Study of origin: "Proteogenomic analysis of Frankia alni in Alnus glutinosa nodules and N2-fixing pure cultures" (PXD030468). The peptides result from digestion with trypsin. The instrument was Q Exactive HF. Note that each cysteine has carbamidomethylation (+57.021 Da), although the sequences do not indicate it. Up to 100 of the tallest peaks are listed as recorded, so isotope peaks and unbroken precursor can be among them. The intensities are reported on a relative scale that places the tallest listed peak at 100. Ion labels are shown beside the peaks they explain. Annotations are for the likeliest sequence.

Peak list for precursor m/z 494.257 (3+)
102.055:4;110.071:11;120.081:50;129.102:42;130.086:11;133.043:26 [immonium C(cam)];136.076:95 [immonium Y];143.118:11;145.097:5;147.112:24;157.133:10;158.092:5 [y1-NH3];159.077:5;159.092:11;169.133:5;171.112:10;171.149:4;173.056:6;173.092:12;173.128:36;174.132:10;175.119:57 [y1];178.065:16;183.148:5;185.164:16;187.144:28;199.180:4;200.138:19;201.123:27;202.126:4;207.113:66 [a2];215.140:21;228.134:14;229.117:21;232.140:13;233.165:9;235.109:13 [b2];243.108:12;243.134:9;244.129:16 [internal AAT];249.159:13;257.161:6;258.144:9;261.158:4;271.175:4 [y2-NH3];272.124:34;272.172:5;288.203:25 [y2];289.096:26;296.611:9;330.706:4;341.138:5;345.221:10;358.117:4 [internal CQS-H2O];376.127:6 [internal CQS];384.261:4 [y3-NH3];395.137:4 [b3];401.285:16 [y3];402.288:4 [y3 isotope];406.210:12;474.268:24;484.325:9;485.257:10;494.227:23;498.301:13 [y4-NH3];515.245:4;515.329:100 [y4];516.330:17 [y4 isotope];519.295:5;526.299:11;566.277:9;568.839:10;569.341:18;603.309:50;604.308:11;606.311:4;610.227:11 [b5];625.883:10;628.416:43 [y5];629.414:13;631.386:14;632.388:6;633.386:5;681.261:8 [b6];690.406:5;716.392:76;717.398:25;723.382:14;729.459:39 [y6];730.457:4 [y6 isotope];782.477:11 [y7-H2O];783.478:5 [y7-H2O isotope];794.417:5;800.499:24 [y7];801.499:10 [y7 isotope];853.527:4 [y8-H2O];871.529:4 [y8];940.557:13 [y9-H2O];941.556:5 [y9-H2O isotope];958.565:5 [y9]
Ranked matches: {"AYCQSAATLNLLR": "99%"}
Mods: only the fixed ones | Elemental formula: C63H105N19O20S | Monoisotopic mass: 1479.7504 Da | Backbone bonds with an ion: 11 of 12 | Order not fixed by the main ion series: A1-Y2